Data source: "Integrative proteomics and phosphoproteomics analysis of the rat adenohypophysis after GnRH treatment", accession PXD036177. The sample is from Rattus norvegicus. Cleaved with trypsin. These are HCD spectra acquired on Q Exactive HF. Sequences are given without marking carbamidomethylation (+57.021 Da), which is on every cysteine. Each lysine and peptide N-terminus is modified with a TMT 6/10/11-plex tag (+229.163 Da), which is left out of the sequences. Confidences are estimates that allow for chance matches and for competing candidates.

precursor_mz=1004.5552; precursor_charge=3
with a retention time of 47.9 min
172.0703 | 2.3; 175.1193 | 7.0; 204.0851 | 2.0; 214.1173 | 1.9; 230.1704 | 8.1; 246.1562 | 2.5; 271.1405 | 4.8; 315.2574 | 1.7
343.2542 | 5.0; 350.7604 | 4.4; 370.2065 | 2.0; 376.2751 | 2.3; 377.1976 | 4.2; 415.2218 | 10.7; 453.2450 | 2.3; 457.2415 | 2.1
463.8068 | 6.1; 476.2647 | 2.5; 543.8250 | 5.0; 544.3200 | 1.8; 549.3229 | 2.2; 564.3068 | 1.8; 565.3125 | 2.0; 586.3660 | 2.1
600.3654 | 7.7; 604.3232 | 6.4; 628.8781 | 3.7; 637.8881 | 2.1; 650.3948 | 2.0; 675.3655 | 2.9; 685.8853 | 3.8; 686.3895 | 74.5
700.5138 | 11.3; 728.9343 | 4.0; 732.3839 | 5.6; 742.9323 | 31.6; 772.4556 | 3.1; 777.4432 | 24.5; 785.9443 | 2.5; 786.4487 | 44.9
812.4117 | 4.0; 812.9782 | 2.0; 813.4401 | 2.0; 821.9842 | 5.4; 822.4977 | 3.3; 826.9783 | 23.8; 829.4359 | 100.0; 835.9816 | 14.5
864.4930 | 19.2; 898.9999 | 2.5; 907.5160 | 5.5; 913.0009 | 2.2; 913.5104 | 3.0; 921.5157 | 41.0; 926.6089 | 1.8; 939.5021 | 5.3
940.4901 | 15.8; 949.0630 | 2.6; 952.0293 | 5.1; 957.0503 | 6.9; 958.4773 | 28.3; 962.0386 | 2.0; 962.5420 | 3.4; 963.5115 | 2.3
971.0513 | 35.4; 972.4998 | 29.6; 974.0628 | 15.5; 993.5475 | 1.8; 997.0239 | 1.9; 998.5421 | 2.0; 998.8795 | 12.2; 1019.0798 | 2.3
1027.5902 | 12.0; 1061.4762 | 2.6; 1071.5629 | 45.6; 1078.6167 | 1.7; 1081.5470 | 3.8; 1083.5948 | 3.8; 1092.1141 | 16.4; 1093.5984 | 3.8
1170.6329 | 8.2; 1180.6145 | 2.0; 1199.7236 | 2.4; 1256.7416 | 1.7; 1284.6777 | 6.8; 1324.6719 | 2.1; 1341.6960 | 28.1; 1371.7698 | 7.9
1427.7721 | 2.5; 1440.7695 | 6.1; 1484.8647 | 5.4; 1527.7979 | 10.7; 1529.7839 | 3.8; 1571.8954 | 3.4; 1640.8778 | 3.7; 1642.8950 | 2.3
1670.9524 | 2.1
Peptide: LKPECLGDISVGNVLEPGAGAVMAR - high, 99%
Cleavages seen: 22 of 24 | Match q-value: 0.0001 | Neutral mass: 3010.644 Da | Residues whose order the peaks leave open: P3-E4, G20-A21
Fragment matches:
  175.1193 y1
  246.1562 y2
  377.1976 y3
  476.2647 y4
  604.3232 y6
  675.3655 y7
  732.3839 y8
  829.4359 y9
  415.2218 y9++
  958.4773 y10
  1071.5629 y11
  1170.6329 y12
  1284.6777 y13
  1341.6960 y14
  1440.7695 y15
  1527.7979 y16
  1640.8778 y17
  963.5115 y20++
  343.2542 b1
  700.5138 b2
  350.7604 b2++
  926.6089 b4
  463.8068 b4++
  543.8250 b5++
  1199.7236 b6
  600.3654 b6++
  1256.7416 b7
  628.8781 b7++
  1371.7698 b8
  686.3895 b8++
  1484.8647 b9
  742.9323 b9++
  1571.8954 b10
  786.4487 b10++
  1670.9524 b11
  835.9816 b11++
  864.4930 b12++
  921.5157 b13++
  971.0513 b14++
  1027.5902 b15++
  1092.1141 b16++
  812.4117 y9-NH3
  1324.6719 y14-NH3
  777.4432 b10-H2O++
  826.9783 b11-H2O++
  913.0009 b13-NH3++
  962.0386 b14-H2O++
  962.5420 b14-NH3++
  1019.0798 b15-NH3++
  1083.5948 b16-NH3++
  315.2574 a1
  998.5421 precursor-H2O+++
  998.8795 precursor-NH3+++
  172.0703 int. GN
  214.1173 int. NV
  271.1405 int. VGN
  370.2065 int. VGNV
  453.2450 int. PGAGAV
  230.1704 tag ion
  913.5104 b13-NH3++ iso1